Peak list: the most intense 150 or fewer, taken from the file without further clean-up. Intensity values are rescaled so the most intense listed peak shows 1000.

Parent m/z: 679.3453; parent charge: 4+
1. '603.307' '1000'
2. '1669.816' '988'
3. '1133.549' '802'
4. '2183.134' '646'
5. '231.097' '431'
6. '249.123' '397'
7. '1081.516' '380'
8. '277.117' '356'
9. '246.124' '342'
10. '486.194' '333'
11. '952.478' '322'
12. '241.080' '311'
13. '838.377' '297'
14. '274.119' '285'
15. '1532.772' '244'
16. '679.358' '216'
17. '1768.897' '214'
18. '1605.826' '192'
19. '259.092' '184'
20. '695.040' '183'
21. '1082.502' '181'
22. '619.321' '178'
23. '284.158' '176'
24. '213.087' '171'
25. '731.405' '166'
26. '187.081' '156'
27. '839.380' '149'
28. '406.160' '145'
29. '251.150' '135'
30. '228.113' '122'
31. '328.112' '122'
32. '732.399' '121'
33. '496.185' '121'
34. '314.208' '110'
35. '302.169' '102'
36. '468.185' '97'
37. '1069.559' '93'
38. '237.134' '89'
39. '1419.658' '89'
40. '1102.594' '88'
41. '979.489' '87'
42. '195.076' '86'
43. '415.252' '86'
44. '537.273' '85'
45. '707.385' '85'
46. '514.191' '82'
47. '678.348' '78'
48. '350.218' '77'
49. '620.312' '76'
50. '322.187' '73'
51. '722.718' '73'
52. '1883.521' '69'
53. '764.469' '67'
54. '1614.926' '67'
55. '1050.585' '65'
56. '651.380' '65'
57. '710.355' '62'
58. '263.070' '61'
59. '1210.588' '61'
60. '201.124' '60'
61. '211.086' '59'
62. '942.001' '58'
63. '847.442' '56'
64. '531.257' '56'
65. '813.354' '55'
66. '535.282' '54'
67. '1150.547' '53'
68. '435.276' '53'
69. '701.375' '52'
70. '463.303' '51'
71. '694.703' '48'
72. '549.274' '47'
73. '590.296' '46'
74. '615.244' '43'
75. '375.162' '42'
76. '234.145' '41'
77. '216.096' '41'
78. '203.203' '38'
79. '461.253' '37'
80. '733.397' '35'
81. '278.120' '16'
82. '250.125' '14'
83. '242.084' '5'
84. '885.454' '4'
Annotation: 234.145 = y2, 603.307 = y7, 731.405 = y8, 979.489 = y10, 1133.549 = y12, 710.355 = y15++, 1532.772 = y16, 1669.816 = y17, 1768.897 = y18, 590.296 = y18+++, 694.703 = y21+++, 2183.134 = y22, 259.092 = b2, 1069.559 = y12-CH4SO, 678.348 = y15-CH4SO++, 1605.826 = y17-CH4SO, 241.080 = b2-H2O, 328.112 = b3-H2O, 514.191 = b4-H2O, 615.244 = b5-H2O, 231.097 = a2, 201.124 = internal SL, 216.096 = internal TN, 237.134 = internal VH, 246.124 = internal SW-CO, 251.150 = internal HL, 274.119 = internal SW, 284.158 = internal TSL-H2O, 302.169 = internal TSL, 314.208 = internal SLI, 322.187 = internal HLA, 350.218 = internal IVH, 375.162 = internal SWT, 415.252 = internal TSLI, 463.303 = internal LIVH, 531.257 = internal PGTM(ox)K, 242.084 = b2-H2O isotope
Proposed peptide: EESWTSLIVHLATNPGTM(ox)KPAGGSSK [high]
Monoisotopic mass: 2713.3381 Da | Error: +5.1 ppm | Matched intensity: 58% | Bonds covered: 12 of 25 | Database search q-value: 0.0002 | Species: Sordaria macrospora | Order taken from the database: S3-W4, S6-I8, A12-N14, P15-G16, T17-M18, P20-S24, S25-K26

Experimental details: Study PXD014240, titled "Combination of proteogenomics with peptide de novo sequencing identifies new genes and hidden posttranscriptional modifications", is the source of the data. Sample from Sordaria macrospora. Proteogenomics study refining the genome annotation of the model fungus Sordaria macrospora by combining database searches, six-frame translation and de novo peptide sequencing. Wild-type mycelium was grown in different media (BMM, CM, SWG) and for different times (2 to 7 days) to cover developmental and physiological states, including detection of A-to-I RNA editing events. The sample: strain: R19027 (wild type); genotype: wild type; genome: PRJNA391581; material: mycelium; time: 7 days; medium: BMM liquid medium; method: trypsin digestion, pH 8. Digest: trypsin.